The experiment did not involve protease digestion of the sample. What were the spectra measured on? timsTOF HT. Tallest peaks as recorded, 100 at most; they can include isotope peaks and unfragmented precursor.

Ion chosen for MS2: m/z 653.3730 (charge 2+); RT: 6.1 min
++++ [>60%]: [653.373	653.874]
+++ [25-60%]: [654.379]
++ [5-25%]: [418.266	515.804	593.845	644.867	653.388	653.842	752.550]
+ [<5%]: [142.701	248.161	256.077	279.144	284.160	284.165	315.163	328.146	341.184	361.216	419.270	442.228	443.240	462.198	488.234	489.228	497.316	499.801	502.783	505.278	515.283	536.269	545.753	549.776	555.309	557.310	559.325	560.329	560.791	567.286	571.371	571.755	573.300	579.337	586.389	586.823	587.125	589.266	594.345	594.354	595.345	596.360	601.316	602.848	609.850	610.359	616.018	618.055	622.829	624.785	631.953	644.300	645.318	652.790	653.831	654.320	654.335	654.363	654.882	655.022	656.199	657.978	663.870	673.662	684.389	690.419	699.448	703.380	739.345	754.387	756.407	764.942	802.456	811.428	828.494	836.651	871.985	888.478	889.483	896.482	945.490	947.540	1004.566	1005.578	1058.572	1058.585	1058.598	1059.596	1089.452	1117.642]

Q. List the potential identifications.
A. STLGEKSGKGLKT [0.99]

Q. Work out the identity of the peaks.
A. [(653.373, "precursor²⁺"), (593.845, "b12²⁺"), (418.266, "y4"), (644.867, "precursor-NH3²⁺"), (559.325, "y11²⁺"), (594.345, "b12²⁺+i"), (341.184, "b4-H2O"), (609.850, "y12²⁺"), (502.783, "y10²⁺"), (690.419, "y7"), (248.161, "y2"), (488.234, "b5"), (419.270, "y4+i"), (284.160, "b3-H2O"), (888.478, "b9"), (947.540, "y9"), (1058.585, "b11"), (889.483, "b9+i"), (945.490, "b10"), (1117.642, "y11"), (1004.566, "y10")]